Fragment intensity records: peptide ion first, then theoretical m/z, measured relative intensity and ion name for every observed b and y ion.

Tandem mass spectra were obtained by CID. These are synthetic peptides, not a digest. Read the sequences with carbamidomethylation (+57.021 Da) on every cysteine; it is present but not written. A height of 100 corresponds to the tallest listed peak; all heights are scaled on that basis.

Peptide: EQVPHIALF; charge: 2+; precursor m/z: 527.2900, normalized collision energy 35
* 888.494		12 = b8
* 796.472		15 = y7
* 775.410		5 = b7
* 704.373		3 = b6
* 697.403		100 = y6
* 600.350		5 = y5
* 591.289		3 = b5
* 463.292		4 = y4
* 444.751		16 = b8^2
* 398.739		3 = y7^2
* 357.177		5 = b3
* 350.207		4 = y3
* 279.170		22 = y2
* 258.108		5 = b2
* 166.086		41 = y1

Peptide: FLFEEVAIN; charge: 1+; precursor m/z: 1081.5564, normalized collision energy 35
* 949.503		100 = b8
* 836.419		43 = b7
* 765.382		10 = b6
* 666.313		3 = b5
* 537.271		1 = b4

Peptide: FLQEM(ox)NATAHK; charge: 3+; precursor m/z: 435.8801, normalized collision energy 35
* 779.339		3 = b6
* 665.296		1 = b5
* 641.337		2 = y6
* 579.782		31 = y10^2
* 527.294		4 = y5
* 523.240		100 = y9^2
* 518.261		2 = b4
* 459.211		17 = y8^2
* 456.257		12 = y4
* 394.690		4 = y7^2
* 389.218		4 = b3
* 355.209		3 = y3
* 284.172		2 = y2
* 261.160		21 = b2

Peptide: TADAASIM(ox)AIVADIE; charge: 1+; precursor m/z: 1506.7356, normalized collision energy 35
* 1359.682		100 = b14
* 1246.598		65 = b13
* 1219.624		2 = y12
* 1148.587		1 = y11
* 1131.571		30 = b12
* 1077.550		3 = y10
* 1060.534		47 = b11
* 990.518		3 = y9
* 961.466		36 = b10
* 877.434		14 = y8
* 848.382		10 = b9
* 777.345		7 = b8
* 730.398		7 = y7
* 630.309		5 = b7

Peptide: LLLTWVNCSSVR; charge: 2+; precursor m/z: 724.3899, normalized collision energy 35
* 1273.661		10 = b11
* 1221.604		26 = y10
* 1174.593		2 = b10
* 1108.520		70 = y9
* 1087.560		7 = b9
* 1007.473		72 = y8
* 1000.528		9 = b8
* 840.498		19 = b7
* 821.393		100 = y7
* 667.848		19 = y11^2
* 627.386		30 = b5
* 611.306		92 = y10^2
* 608.282		66 = y5
* 554.764		23 = y9^2
* 504.240		10 = y8^2
* 448.251		19 = y4
* 441.307		15 = b4
* 411.200		2 = y7^2
* 361.219		8 = y3
* 340.259		9 = b3
* 274.187		5 = y2
* 227.175		12 = b2

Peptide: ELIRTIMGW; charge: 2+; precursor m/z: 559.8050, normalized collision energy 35
* 914.513		23 = b8
* 876.476		18 = y7
* 857.491		64 = b7
* 763.392		24 = y6
* 726.451		37 = b6
* 613.367		3 = b5
* 607.291		11 = y5
* 512.319		9 = b4
* 506.243		4 = y4
* 495.284		2 = y8^2
* 457.760		1 = b8^2
* 438.742		3 = y7^2
* 393.159		66 = y3
* 356.218		4 = b3
* 262.119		100 = y2
* 243.134		9 = b2
* 205.097		31 = y1

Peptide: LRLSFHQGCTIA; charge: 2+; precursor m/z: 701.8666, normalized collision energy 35
* 1200.594		3 = b10
* 1133.541		9 = y10
* 1099.547		7 = b9
* 1020.457		4 = y9
* 939.516		13 = b8
* 933.425		7 = y8
* 882.494		59 = b7
* 786.356		22 = y7
* 754.436		88 = b6
* 657.343		91 = b11^2
* 649.297		100 = y6
* 645.325		7 = y11^2
* 617.377		31 = b5
* 600.801		84 = b10^2
* 567.274		1 = y10^2
* 550.277		32 = b9^2
* 521.239		3 = y5
* 470.309		22 = b4
* 467.216		1 = y8^2
* 464.217		3 = y4
* 441.751		15 = b7^2
* 383.277		3 = b3
* 304.187		1 = y3
* 270.192		7 = b2